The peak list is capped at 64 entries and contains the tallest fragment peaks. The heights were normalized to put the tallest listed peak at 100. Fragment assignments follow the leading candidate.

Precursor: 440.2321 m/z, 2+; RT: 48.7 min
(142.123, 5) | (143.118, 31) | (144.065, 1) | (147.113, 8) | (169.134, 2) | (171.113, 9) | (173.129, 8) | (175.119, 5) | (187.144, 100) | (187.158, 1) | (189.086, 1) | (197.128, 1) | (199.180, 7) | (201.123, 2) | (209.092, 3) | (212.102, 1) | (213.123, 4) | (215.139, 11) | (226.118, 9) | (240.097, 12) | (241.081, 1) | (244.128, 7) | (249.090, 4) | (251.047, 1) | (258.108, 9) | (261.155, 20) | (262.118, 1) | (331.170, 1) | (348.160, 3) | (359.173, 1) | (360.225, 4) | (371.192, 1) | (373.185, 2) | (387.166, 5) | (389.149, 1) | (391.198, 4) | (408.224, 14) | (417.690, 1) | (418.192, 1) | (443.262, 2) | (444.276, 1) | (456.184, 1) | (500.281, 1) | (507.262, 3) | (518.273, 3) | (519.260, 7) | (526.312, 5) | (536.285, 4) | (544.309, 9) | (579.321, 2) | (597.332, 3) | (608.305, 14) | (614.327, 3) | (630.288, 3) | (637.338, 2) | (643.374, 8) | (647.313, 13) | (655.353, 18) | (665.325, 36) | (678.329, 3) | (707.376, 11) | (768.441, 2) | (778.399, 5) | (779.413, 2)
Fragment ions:
147.113 → y1+ +K
261.155 → y2+ +N
408.224 → y3+ +F
536.285 → y4+ +Q
665.325 → y5+ +E
215.139 → b2+ +TI
244.128 → y2-NH3+
391.198 → y3-NH3+
518.273 → y4-H2O+
519.260 → y4-NH3+
647.313 → y5-H2O+
197.128 → b2-H2O+
187.144 → a2+
240.097 → internal-EQ-H2O
258.108 → internal-EQ
262.118 → internal-FN
371.192 → internal-IEQ
Interpretation: TIEQFNK
Assignment confidence: almost certain
Alternative assignments: none close
Mods: none | Calculated monoisotopic mass: 878.4498 Da | Intensity explained: 54% | Cleavages seen: 5 of 6 | Source protein: Acriflavin resistance protein (acrF, Q6MPG6)
Looks chimeric with: GLVTM[+15.9949]VNK (2+), giving b2+ 171.113, y3+ 360.225, y4+ 507.262, y5+ 608.305, y6+ 707.376

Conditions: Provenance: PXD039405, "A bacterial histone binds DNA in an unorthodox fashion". The sample: organism: Bdellovibrio bacteriovorus; material: cells; extract: whole cell extract; method: Q Exactive, HCD, 120 min gradient. Protein cleavage by trypsin. Ions fragmented via HCD.